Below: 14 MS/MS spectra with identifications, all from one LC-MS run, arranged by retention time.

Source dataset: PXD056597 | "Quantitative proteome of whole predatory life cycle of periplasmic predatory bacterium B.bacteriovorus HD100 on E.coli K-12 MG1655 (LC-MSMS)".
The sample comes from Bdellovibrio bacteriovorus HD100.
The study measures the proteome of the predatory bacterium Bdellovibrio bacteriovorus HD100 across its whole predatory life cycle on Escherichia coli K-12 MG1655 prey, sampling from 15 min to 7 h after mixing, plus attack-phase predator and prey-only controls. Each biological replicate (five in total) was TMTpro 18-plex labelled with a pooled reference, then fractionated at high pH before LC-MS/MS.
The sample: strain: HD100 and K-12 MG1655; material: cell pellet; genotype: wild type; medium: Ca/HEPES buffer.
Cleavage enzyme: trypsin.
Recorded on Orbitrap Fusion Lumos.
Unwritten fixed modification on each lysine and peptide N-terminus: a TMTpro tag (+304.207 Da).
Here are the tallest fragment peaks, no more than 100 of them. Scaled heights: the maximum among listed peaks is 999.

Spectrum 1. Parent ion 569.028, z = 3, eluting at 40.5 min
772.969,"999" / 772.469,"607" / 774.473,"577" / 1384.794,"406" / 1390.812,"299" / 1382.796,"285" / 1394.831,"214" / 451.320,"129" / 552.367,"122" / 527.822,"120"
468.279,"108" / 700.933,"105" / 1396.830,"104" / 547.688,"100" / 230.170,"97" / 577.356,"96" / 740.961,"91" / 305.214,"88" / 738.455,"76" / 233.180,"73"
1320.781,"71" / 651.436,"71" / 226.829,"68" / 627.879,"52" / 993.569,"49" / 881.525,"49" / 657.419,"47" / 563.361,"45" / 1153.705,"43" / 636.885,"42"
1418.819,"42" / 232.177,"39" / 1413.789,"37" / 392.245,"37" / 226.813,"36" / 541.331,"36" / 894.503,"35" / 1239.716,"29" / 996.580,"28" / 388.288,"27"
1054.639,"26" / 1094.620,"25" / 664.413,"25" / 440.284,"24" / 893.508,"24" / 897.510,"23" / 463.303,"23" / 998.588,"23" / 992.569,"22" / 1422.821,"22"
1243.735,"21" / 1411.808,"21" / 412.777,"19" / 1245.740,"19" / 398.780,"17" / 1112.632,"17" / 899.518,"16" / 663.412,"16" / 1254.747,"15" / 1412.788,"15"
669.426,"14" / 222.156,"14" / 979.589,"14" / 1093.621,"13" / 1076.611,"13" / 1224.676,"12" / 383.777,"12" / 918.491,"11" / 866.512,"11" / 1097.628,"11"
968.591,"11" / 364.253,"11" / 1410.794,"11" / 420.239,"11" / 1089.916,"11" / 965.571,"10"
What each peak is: 451.320 is y1 +K, 552.367 is y2 +T, 651.436 is y3 +V, 881.525 is y5 +TE, 657.419 is y6++ +K, 392.245 is b1 +S, 412.777 is b2++ +K, 463.303 is b3++ +T, 1054.639 is b4 +E, 527.822 is b4++, 1153.705 is b5 +V, 577.356 is b5++, 1254.747 is b6 +T, 627.879 is b6++, 364.253 is a1, 305.214 is tag ion
Assignment: SKTEVTK, probability 90%
Formula: C57[13C]21H136N12[15N]6O22
Cleavages seen: 6 of 6
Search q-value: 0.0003
Observed mass: 1704.062 Da

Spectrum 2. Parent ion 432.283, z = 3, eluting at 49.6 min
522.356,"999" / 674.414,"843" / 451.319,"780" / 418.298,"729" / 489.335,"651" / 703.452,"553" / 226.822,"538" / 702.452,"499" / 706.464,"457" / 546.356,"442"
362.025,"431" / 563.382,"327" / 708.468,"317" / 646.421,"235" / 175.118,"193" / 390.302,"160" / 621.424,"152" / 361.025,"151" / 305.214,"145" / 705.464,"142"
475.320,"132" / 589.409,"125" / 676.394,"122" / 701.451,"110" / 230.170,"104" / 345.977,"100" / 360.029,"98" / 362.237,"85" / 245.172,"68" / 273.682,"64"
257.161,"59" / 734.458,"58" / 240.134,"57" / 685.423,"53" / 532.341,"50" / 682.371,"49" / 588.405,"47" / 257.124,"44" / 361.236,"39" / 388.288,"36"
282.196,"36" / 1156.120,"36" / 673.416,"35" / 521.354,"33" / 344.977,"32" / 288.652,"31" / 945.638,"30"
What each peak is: 451.319 is y1 +K, 522.356 is y2 +A, 621.424 is y3 +V, 418.298 is b1 +I, 489.335 is b2 +A, 546.356 is b3 +G, 674.414 is b4 +Q, 390.302 is a1, 646.421 is a4, 257.124 is int AGQ, 305.214 is tag ion
Assignment: IAGQVAK, probability 99%
Formula: C46[13C]14H105N11[15N]4O15
Cleavages seen: 6 of 6
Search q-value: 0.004
Observed mass: 1293.827 Da

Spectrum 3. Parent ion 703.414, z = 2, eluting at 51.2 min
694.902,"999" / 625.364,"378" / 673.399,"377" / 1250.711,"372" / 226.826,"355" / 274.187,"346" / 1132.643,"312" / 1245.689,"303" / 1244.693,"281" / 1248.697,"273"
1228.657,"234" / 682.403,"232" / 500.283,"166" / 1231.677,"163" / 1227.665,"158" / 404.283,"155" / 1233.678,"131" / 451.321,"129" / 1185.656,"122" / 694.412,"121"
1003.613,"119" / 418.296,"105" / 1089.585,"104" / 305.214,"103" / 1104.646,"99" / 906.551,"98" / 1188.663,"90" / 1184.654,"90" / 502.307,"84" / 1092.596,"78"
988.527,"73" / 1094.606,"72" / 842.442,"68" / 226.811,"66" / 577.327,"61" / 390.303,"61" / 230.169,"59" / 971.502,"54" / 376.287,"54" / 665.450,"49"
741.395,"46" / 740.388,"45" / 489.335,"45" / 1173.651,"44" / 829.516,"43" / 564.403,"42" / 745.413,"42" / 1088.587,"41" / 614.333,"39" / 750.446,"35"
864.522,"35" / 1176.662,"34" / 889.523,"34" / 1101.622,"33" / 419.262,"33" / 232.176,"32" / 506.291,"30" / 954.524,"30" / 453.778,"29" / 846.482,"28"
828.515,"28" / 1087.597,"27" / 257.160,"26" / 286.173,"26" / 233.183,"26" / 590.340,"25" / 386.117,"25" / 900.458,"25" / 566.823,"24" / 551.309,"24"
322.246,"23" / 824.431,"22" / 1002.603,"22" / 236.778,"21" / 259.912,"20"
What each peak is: 274.187 is y2 +VR, 500.283 is y4 +PE, 988.527 is y8, 418.296 is b1 +I, 489.335 is b2 +A, 750.446 is b4 +FN, 906.551 is b5 +R, 453.778 is b5++, 1003.613 is b6 +P, 502.307 is b6++, 1132.643 is b7 +E, 566.823 is b7++, 257.160 is y2-NH3, 900.458 is y7-NH3, 971.502 is y8-NH3, 889.523 is b5-NH3, 390.303 is a1, 1104.646 is a7, 694.412 is precursor-H2O++, 694.902 is precursor-NH3++, 305.214 is tag ion
Assignment: IAFNRPEVR, probability 98%
Formula: C57[13C]7H105N17[15N]2O16
Cleavages seen: 6 of 8
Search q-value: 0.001
Observed mass: 1404.813 Da

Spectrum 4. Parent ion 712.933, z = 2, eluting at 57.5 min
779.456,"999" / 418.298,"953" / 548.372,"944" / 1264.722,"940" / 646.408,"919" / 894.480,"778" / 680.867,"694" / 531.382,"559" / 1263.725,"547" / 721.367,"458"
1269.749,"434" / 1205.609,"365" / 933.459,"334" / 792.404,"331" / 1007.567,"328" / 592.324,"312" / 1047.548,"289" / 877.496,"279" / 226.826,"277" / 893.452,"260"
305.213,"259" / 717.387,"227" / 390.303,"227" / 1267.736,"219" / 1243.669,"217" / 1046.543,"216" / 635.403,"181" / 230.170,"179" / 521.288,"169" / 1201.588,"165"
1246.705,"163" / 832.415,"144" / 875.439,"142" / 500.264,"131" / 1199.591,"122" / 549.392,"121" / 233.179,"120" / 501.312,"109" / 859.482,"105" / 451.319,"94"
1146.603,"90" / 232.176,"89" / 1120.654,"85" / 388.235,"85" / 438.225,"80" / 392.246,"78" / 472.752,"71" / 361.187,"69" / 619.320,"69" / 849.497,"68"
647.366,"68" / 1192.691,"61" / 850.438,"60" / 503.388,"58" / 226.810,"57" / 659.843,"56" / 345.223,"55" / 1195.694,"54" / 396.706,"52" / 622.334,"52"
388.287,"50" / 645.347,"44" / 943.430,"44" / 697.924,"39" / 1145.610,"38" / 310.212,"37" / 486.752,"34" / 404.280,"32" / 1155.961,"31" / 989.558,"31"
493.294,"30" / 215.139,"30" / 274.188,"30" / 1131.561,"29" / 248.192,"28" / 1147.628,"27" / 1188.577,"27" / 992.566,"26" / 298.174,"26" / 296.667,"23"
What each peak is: 451.319 is y1 +K, 548.372 is y2 +P, 635.403 is y3 +S, 779.456 is y5 +GS, 894.480 is y6 +D, 1007.567 is y7 +L, 418.298 is b1 +L, 531.382 is b2 +L, 646.408 is b3 +D, 877.496 is b6 +GSS, 989.558 is y7-H2O, 859.482 is b6-H2O, 390.303 is a1, 503.388 is a2, 849.497 is a6, 305.213 is tag ion
Assignment: LLDGSSPK, probability 99%
Formula: C51[13C]14H111N11[15N]4O19
Cleavages seen: 6 of 7
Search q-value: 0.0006
Observed mass: 1423.851 Da

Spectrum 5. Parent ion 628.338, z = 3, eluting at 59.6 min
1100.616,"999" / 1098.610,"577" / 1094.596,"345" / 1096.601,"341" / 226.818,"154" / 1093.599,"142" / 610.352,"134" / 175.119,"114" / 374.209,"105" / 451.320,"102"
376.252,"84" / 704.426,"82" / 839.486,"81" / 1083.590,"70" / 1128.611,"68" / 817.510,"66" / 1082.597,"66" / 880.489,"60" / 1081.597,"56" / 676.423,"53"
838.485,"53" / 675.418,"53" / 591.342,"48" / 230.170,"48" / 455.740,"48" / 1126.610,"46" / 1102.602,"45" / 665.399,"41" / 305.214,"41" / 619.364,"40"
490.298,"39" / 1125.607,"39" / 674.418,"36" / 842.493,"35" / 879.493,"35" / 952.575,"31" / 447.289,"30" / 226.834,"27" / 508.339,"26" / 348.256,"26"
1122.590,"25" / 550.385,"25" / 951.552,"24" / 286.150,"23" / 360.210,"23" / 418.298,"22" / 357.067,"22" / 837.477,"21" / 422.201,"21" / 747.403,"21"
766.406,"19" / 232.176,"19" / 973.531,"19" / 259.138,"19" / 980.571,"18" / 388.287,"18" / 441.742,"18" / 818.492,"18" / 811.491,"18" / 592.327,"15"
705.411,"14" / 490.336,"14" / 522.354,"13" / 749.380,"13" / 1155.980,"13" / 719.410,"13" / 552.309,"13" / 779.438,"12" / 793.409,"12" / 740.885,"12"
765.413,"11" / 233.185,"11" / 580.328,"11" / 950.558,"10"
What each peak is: 451.320 is y1 +K, 550.385 is y2 +V, 842.493 is y4 +YE, 973.531 is y5 +M, 376.252 is b1 +A, 447.289 is b2 +A, 610.352 is b3 +Y, 747.403 is b4 +H, 374.209 is b4++, 455.740 is b5++ +Y, 348.256 is a1, 305.214 is tag ion
Assignment: AAYHYMYEVK, probability 90%
Formula: C76[13C]14H133N15[15N]4O22S
Cleavages seen: 8 of 9
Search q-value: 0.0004
Observed mass: 1881.992 Da
Likely co-fragmented peptide: ATNLLYTR (2+, m/z 628.37): 175.119 is y1, 591.342 is b3, 665.399 is y5, 704.426 is b4, 779.438 is y6, 817.510 is b5, 880.489 is y7, 980.571 is b6

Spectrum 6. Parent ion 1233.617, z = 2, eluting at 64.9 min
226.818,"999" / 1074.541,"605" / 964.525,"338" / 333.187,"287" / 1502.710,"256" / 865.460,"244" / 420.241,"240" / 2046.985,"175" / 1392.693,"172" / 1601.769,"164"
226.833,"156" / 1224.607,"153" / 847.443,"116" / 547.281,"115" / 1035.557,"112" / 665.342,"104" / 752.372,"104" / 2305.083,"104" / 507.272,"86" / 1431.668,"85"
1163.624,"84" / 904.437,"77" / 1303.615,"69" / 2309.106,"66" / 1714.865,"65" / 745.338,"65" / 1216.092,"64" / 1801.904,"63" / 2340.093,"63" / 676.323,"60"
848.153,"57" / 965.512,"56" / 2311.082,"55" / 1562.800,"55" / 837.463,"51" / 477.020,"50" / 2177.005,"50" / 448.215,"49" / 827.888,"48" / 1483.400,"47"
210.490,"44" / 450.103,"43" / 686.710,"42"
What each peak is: 333.187 is y3 +ASR, 448.215 is y4 +D, 547.281 is y5 +V, 676.323 is y6 +E, 904.437 is y8 +VE, 1074.541 is y10 +GI, 1303.615 is y12 +ND, 1431.668 is y13 +Q, 1502.710 is y14 +A, 1601.769 is y15 +V, 1714.865 is y16 +I, 1801.904 is y17 +S, 2046.985 is y20 +SGT, 420.241 is b1 +D, 507.272 is b2 +S, 665.342 is b4 +GT, 752.372 is b5 +S, 865.460 is b6 +I, 964.525 is b7 +V, 1035.557 is b8 +A, 1163.624 is b9 +Q, 1392.693 is b11 +ND, 1562.800 is b13 +GI, 847.443 is b6-H2O, 837.463 is a6, 1224.607 is precursor-H2O++
Assignment: DSGTSIVAQNDGIVEEVDASR, probability 99%
Formula: C95[13C]7H169N27[15N]2O41
Cleavages seen: 14 of 20
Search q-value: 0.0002
Observed mass: 2465.219 Da

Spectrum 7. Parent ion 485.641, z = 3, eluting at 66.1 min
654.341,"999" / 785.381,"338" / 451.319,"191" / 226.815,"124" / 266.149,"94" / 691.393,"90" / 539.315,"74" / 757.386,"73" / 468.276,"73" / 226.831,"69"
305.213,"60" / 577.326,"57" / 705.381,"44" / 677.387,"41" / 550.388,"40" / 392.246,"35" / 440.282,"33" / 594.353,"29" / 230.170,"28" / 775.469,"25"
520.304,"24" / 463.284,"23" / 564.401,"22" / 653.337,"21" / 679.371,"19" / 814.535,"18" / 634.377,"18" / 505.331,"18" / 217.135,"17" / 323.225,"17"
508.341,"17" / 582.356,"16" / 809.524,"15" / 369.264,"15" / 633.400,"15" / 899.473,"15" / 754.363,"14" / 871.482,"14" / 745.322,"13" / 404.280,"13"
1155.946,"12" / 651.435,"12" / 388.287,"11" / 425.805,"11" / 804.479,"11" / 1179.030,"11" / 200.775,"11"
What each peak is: 451.319 is y1 +K, 550.388 is y2 +V, 651.435 is y3 +T, 392.246 is b1 +S, 505.331 is b2 +L, 634.377 is b3 +E, 691.393 is b4 +G, 804.479 is b5 +L, 305.213 is tag ion
Assignment: SLEGLTVK, probability 90%
Formula: C53[13C]14H117N11[15N]4O19
Cleavages seen: 7 of 7
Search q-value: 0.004
Observed mass: 1453.901 Da

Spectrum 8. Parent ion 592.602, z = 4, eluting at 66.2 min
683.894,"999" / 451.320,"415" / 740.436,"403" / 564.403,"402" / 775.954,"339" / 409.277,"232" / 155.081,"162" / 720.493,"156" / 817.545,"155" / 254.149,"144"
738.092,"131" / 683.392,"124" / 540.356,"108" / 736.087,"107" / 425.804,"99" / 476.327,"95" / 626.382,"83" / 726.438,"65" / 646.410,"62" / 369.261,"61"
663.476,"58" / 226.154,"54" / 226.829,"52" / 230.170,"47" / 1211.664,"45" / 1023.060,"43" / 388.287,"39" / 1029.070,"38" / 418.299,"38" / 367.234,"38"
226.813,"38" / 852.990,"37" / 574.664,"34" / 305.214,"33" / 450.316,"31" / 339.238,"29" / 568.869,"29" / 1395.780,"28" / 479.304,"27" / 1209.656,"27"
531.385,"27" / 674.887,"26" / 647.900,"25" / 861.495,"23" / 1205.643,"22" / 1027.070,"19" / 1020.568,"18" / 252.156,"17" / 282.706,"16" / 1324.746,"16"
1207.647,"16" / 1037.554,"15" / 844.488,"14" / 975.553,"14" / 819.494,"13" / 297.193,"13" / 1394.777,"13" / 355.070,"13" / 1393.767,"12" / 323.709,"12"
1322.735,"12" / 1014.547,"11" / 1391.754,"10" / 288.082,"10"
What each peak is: 252.156 is y4++, 844.488 is y7 +IVE, 574.664 is y12+++, 975.553 is y14++ +LD, 418.299 is b1 +L, 531.385 is b2 +L, 646.410 is b3 +D, 861.495 is b5 +QS, 852.990 is y12-NH3++, 305.214 is tag ion
Assignment: LLDQSTKEIVETARR, probability 90%
Formula: C90[13C]14H181N25[15N]4O32
Cleavages seen: 6 of 14
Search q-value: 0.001
Observed mass: 2366.379 Da

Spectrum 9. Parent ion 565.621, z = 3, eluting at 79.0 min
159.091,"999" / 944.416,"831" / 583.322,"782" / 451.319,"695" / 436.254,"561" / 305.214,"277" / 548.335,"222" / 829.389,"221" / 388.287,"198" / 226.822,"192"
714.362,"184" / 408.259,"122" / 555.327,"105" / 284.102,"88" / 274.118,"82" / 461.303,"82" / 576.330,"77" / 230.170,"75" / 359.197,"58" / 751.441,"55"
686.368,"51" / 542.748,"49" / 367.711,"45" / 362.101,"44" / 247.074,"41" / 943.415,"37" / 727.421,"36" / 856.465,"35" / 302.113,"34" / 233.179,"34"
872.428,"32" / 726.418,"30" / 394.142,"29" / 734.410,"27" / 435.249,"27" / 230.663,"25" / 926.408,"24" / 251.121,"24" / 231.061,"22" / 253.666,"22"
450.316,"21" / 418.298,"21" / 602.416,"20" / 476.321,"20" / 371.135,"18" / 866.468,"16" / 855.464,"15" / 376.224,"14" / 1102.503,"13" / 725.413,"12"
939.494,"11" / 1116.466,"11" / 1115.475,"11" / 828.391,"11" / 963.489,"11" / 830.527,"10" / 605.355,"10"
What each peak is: 451.319 is y1 +K, 751.441 is y3 +WN, 376.224 is y3++, 866.468 is y4 +D, 436.254 is b1 +M, 583.322 is b2 +F, 714.362 is b3 +M, 829.389 is b4 +D, 944.416 is b5 +D, 548.335 is y2-NH3, 734.410 is y3-NH3, 367.711 is y3-NH3++, 963.489 is y5-H2O, 926.408 is b5-H2O, 408.259 is a1, 555.327 is a2, 686.368 is a3, 231.061 is int DD, 247.074 is int MD, 274.118 is int DW-CO, 302.113 is int DW, 362.101 is int MDD, 394.142 is int FMD, 159.091 is imm. W, 305.214 is tag ion
Assignment: MFMDDWNK, probability 99%
Formula: C64[13C]14H117N13[15N]4O20S2
Cleavages seen: 6 of 7
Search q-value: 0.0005
Observed mass: 1693.841 Da

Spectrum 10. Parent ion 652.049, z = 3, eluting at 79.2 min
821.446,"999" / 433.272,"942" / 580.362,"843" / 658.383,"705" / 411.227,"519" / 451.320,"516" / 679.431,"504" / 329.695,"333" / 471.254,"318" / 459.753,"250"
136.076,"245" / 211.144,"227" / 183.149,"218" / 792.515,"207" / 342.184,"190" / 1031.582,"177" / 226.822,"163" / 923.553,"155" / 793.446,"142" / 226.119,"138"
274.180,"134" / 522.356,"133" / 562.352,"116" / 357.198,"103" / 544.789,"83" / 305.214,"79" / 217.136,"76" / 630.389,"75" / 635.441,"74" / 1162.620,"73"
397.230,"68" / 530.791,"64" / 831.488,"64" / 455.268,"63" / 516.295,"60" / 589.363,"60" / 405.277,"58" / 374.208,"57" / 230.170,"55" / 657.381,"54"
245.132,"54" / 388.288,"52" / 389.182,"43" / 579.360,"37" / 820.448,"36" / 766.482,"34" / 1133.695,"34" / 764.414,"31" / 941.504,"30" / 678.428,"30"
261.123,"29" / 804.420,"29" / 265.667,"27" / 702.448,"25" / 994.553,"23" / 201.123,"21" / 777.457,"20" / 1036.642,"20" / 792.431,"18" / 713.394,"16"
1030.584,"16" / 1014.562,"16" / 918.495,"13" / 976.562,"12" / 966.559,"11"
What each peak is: 451.320 is y1 +K, 580.362 is y2 +E, 679.431 is y3 +V, 792.515 is y4 +L, 923.553 is y5 +M, 1036.642 is y6 +I, 1133.695 is y7 +P, 433.272 is b1 +Q, 658.383 is b3 +PQ, 821.446 is b4 +Y, 918.495 is b5 +P, 1031.582 is b6 +I, 1162.620 is b7 +M, 562.352 is y2-H2O, 804.420 is b4-NH3, 1014.562 is b6-NH3, 405.277 is a1, 630.389 is a3, 793.446 is a4, 183.149 is int PI-CO, 211.144 is int PI, 217.136 is int IM-CO, 226.119 is int PQ, 245.132 is int IM, 261.123 is int YP, 342.184 is int PIM, 374.208 is int YPI, 389.182 is int PQY, 455.268 is int PIML, 136.076 is imm. Y, 305.214 is tag ion
Assignment: QPQYPIMLVEK, probability 99%
Formula: C78[13C]14H150N16[15N]4O23S
Cleavages seen: 9 of 10
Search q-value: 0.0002
Observed mass: 1953.125 Da
Likely co-fragmented peptide: IGNIEYISDKEVLAK (4+, m/z 651.89): 522.356 is y2, 589.363 is b3, 635.441 is y3, 702.448 is b4, 831.488 is b5, 994.553 is b6

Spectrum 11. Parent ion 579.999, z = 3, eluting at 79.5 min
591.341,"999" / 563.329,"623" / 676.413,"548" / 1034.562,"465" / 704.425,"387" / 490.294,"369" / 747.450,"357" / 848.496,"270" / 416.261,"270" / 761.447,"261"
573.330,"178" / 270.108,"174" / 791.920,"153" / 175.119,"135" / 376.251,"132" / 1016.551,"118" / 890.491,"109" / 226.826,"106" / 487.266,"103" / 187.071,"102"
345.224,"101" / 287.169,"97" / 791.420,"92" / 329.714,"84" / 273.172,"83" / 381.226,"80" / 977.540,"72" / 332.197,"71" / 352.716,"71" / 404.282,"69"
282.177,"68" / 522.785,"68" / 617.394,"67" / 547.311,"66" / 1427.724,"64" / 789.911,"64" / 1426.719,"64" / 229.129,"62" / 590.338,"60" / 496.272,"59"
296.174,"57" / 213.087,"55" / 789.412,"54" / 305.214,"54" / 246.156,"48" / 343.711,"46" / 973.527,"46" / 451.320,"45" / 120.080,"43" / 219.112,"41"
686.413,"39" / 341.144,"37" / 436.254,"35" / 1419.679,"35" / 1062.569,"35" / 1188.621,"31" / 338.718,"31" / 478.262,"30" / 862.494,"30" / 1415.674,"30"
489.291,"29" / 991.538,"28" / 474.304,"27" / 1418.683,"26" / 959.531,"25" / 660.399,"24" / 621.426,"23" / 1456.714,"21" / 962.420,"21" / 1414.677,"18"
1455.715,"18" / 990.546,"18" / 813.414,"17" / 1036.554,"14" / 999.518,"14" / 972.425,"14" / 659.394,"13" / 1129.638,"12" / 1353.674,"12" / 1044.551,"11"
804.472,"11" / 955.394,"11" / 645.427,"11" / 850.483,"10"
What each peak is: 175.119 is y1 +R, 246.156 is y2 +A, 345.224 is y3 +V, 416.261 is y4 +A, 563.329 is y5 +F, 676.413 is y6 +L, 747.450 is y7 +A, 848.496 is y8 +T, 977.540 is y9 +E, 1034.562 is y10 +G, 376.251 is b1 +A, 490.294 is b2 +N, 591.341 is b3 +T, 704.425 is b4 +L, 761.447 is b5 +G, 890.491 is b6 +E, 991.538 is b7 +T, 1062.569 is b8 +A, 229.129 is y2-NH3, 959.531 is y9-H2O, 1016.551 is y10-H2O, 1129.638 is y11-H2O, 573.330 is b3-H2O, 686.413 is b4-H2O, 973.527 is b7-H2O, 862.494 is a6, 187.071 is int GE, 219.112 is int FA, 332.197 is int ALF, 120.080 is imm. F, 305.214 is tag ion
Assignment: ANTLGETALFAVAR, probability 99%
Formula: C71[13C]7H129N19[15N]2O23
Cleavages seen: 13 of 13
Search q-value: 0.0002
Observed mass: 1736.975 Da

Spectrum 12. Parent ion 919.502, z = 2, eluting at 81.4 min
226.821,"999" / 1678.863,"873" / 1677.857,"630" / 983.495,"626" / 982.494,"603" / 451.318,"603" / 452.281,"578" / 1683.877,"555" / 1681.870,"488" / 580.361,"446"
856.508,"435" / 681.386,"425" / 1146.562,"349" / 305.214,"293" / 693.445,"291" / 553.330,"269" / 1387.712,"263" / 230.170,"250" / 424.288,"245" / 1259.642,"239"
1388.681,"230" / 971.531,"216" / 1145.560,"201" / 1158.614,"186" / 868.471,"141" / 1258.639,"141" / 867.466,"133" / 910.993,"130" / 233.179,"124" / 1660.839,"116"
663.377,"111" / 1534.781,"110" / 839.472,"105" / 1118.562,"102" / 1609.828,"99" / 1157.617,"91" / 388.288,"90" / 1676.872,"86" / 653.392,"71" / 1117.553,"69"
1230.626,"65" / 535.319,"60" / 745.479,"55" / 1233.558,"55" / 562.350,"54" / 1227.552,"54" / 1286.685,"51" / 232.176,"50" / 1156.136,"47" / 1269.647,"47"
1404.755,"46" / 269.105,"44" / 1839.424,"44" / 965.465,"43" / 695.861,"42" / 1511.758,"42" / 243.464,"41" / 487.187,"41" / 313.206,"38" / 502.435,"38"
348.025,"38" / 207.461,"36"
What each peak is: 451.318 is y1 +K, 580.361 is y2 +E, 693.445 is y3 +L, 856.508 is y4 +Y, 971.531 is y5 +D, 1157.617 is y6 +W, 452.281 is b1 +F, 553.330 is b2 +T, 681.386 is b3 +Q, 867.466 is b4 +W, 982.494 is b5 +D, 1145.560 is b6 +Y, 1258.639 is b7 +L, 562.350 is y2-H2O, 535.319 is b2-H2O, 663.377 is b3-H2O, 965.465 is b5-NH3, 424.288 is a1, 653.392 is a3, 839.472 is a4, 910.993 is precursor-NH3++, 305.214 is tag ion, 868.471 is b4 iso1, 983.495 is b5 iso1
Assignment: FTQWDYLEK, probability 99%
Formula: C75[13C]14H130N14[15N]4O23
Cleavages seen: 8 of 8
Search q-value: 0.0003
Observed mass: 1836.989 Da

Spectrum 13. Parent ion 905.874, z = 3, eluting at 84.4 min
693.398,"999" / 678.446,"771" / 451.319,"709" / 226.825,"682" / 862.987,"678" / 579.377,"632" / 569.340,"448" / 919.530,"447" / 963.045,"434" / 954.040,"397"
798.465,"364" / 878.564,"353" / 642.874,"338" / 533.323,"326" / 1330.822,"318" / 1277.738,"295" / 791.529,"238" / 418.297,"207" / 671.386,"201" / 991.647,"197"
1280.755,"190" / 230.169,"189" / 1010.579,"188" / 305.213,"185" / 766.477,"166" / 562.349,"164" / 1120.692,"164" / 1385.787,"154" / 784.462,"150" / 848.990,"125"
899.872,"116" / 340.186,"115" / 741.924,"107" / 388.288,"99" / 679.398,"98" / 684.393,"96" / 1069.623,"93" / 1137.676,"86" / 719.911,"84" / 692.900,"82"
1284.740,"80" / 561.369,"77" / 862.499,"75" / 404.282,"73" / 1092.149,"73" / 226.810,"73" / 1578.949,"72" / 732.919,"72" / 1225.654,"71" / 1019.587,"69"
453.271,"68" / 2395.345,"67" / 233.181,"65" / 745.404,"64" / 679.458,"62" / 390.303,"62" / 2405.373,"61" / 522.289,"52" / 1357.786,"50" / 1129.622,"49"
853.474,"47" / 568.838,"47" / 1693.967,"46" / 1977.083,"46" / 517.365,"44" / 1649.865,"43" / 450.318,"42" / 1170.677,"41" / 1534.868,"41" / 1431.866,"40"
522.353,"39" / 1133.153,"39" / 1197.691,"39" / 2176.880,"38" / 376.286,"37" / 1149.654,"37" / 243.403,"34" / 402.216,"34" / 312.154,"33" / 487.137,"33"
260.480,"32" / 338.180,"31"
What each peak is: 451.319 is y1 +K, 579.377 is y2 +Q, 678.446 is y3 +V, 791.529 is y4 +I, 878.564 is y5 +S, 991.647 is y6 +L, 1120.692 is y7 +E, 1330.822 is y9 +PI, 1431.866 is y10 +T, 1578.949 is y11 +F, 1693.967 is y12 +D, 1092.149 is y14++ +GK, 1149.654 is y15++ +D, 418.297 is b1 +I, 533.323 is b2 +D, 1137.676 is b5 +GKD, 569.340 is b5++, 1284.740 is b6 +F, 642.874 is b6++, 1385.787 is b7 +T, 693.398 is b7++, 741.924 is b8++ +P, 798.465 is b9++ +I, 862.987 is b10++ +E, 919.530 is b11++ +L, 963.045 is b12++ +S, 1019.587 is b13++ +I, 1133.153 is b15++ +VQ, 561.369 is y2-H2O, 684.393 is b7-H2O++, 732.919 is b8-H2O++, 954.040 is b12-H2O++, 1010.579 is b13-H2O++, 390.303 is a1, 562.349 is a3, 1357.786 is a7, 899.872 is precursor-H2O+++, 340.186 is int PIE, 453.271 is int PIEL, 305.213 is tag ion
Assignment: IDGKDFTPIELSIVQK, probability 99%
Formula: C106[13C]21H210N22[15N]6O35
Cleavages seen: 14 of 15
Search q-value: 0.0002
Observed mass: 2714.600 Da

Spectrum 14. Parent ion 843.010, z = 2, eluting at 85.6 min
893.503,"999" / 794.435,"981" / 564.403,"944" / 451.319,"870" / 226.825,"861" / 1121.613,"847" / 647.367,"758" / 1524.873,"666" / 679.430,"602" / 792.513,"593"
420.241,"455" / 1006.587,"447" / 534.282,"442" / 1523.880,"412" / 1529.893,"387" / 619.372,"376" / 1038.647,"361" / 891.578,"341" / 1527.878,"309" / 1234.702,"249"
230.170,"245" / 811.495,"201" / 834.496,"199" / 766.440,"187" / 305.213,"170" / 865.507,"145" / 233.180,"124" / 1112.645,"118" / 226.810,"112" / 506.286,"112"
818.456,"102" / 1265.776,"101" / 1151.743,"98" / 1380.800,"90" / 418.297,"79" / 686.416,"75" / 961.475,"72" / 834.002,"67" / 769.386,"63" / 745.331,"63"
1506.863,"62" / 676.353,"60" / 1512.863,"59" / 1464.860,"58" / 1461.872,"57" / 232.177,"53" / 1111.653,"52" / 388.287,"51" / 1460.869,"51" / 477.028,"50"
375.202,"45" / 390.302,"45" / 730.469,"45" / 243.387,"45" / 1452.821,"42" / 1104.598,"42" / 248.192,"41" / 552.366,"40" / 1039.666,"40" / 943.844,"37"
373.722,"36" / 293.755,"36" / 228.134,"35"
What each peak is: 451.319 is y1 +K, 564.403 is y2 +I, 679.430 is y3 +D, 792.513 is y4 +I, 891.578 is y5 +V, 1038.647 is y6 +F, 1151.743 is y7 +I, 1265.776 is y8 +N, 420.241 is b1 +D, 534.282 is b2 +N, 647.367 is b3 +I, 794.435 is b4 +F, 893.503 is b5 +V, 1006.587 is b6 +I, 1121.613 is b7 +D, 1234.702 is b8 +I, 506.286 is a2, 619.372 is a3, 766.440 is a4, 865.507 is a5, 834.002 is precursor-H2O++, 834.496 is precursor-NH3++, 228.134 is int NI, 375.202 is int NIF, 305.213 is tag ion
Assignment: DNIFVIDIK, probability 99%
Formula: C66[13C]14H131N13[15N]4O21
Cleavages seen: 8 of 8
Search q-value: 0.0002
Observed mass: 1684.005 Da